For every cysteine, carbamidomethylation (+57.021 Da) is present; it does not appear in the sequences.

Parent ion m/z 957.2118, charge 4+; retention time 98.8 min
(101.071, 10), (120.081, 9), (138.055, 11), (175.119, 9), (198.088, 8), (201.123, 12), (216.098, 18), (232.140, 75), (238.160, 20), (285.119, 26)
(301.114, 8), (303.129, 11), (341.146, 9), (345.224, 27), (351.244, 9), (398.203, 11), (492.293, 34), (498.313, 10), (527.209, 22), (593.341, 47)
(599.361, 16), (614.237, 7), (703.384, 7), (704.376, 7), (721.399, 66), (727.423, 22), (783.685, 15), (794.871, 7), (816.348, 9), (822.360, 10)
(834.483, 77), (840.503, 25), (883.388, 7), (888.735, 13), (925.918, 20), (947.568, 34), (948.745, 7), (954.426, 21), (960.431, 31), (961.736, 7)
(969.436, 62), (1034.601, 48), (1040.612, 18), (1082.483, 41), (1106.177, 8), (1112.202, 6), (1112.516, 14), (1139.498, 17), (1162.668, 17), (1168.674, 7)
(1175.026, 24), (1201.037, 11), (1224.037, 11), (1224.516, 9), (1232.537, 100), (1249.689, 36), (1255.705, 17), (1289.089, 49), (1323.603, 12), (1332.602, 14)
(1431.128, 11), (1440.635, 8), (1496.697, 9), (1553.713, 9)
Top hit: M(ox)GPHFYGFGSQLLHFDSPENADISQSLLQTFIGR
P(correct): 0.99
Alternative assignments: none found
Theoretical neutral mass: 3824.8257 Da | Explained intensity: 75% | Source protein: DNA replication complex GINS protein PSF3 (GINS3, Q9BRX5) | Location: 112-145 | Precursor neutral mass: 3824.818 Da
Peak annotations:
(101.071, 10) imm Q, (120.081, 9) imm F, (138.055, 11) unassigned, (175.119, 9) y1, (198.088, 8) int(SQ-H2O), (201.123, 12) int(IS), (216.098, 18) int(SQ), (232.140, 75) y2, (238.160, 20) unassigned, (285.119, 26) int(SQS-H2O)
(301.114, 8) int(NAD), (303.129, 11) int(SQS), (341.146, 9) int(PEN), (345.224, 27) y3, (351.244, 9) unassigned, (398.203, 11) unassigned, (492.293, 34) y4, (498.313, 10) unassigned, (527.209, 22) int(PENAD), (593.341, 47) y5
(599.361, 16) unassigned, (614.237, 7) unassigned, (703.384, 7) y6-H2O, (704.376, 7) y6-NH3, (721.399, 66) y6, (727.423, 22) unassigned, (783.685, 15) b21³⁺, (794.871, 7) b14²⁺, (816.348, 9) unassigned, (822.360, 10) unassigned
(834.483, 77) y7, (840.503, 25) unassigned, (883.388, 7) unassigned, (888.735, 13) b24³⁺, (925.918, 20) b16²⁺, (947.568, 34) y8, (948.745, 7) unassigned, (954.426, 21) unassigned, (960.431, 31) b26³⁺, (961.736, 7) unassigned
(969.436, 62) b17²⁺, (1034.601, 48) y9, (1040.612, 18) unassigned, (1082.483, 41) b19²⁺, (1106.177, 8) unassigned, (1112.202, 6) unassigned, (1112.516, 14) unassigned, (1139.498, 17) b20²⁺, (1162.668, 17) y10, (1168.674, 7) unassigned
(1175.026, 24) b21²⁺, (1201.037, 11) unassigned, (1224.037, 11) unassigned, (1224.516, 9) unassigned, (1232.537, 100) b22²⁺, (1249.689, 36) y11, (1255.705, 17) unassigned, (1289.089, 49) b23²⁺, (1323.603, 12) unassigned, (1332.602, 14) b24²⁺
(1431.128, 11) b26-H2O²⁺, (1440.635, 8) unassigned, (1496.697, 9) unassigned, (1553.713, 9) unassigned

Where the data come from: The sample under study is from Homo sapiens. Experimental condition: strain: Jurkat; extract: K-GG peptide immunoprecipitation; method: SILAC triple labelling (light/medium/heavy), basic reversed-phase fractionation; fraction: basic reversed-phase fraction 3. Digestion enzyme: trypsin. Note that fragmentation was by HCD.